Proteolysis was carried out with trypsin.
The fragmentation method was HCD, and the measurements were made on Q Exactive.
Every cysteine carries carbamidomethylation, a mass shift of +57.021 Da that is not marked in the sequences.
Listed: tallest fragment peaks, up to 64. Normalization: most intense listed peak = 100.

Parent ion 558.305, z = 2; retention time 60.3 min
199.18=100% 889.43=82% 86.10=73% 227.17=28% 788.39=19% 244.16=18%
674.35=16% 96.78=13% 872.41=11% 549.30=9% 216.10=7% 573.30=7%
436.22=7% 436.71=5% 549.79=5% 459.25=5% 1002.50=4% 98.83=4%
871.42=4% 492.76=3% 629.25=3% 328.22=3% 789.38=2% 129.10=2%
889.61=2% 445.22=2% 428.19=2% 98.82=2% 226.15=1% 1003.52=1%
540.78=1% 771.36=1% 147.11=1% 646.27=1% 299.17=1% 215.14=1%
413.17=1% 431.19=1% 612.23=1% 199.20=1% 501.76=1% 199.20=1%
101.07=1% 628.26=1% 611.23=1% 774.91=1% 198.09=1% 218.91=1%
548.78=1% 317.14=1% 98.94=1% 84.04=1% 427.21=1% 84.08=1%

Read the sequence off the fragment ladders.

Charge 2+ and m/z 558.305 put the neutral mass of the precursor at 1114.595 Da.

The y-ion series, read from the C-terminus, with a start of 19.018 (water plus a proton):
y1 147.11: +128.09 = K
y2 244.16: +97.05 = P
y4 459.25: +215.09 = a mass that would fit N + T, or Q + S
y5 573.30: +114.05 = N
y6 674.35: +101.05 = T
y7 788.39: +114.04 = N
y8 889.43: +101.04 = T
y9 1002.50: +113.07 = L/I
The last y ion falls 113.10 short of MH+, which corresponds to L/I

b ladder (N-terminus first), start = proton (1.007):
b2 227.17: +226.16 = a gap consistent with L/I + L/I
b3 328.22: +101.05 = T

What the steps support is LLTNTN[215.09 Da]PK; they leave the rest open. I and L are not distinguished.

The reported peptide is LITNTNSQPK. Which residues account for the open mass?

- SQ: calculated 215.091, observed 215.09
Its calculated mass is 1114.598 Da, and the precursor gives 1114.595.

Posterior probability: 99%
Identified fragments:
y1: 147.11
y2: 244.16
y4: 459.25
y5: 573.30
y6: 674.35
y7: 788.39
y8: 889.43
y8++: 445.22
y9: 1002.50
y9++: 501.76
b2: 227.17
b3: 328.22
y1-H2O: 129.10
y2-H2O: 226.15
y7-NH3: 771.36
y8-H2O: 871.42
y8-NH3: 872.41
y8-H2O++: 436.22
y8-NH3++: 436.71
y9-H2O++: 492.76
a2: 199.18
precursor-H2O++: 549.30
precursor-NH3++: 549.79
internal TN-H2O: 198.09
internal IT: 215.14
internal TN: 216.10
internal TNTN: 431.19
Q-NH3 immonium: 84.04
K-NH3 immonium: 84.08
L/I immonium: 86.10
Q immonium: 101.07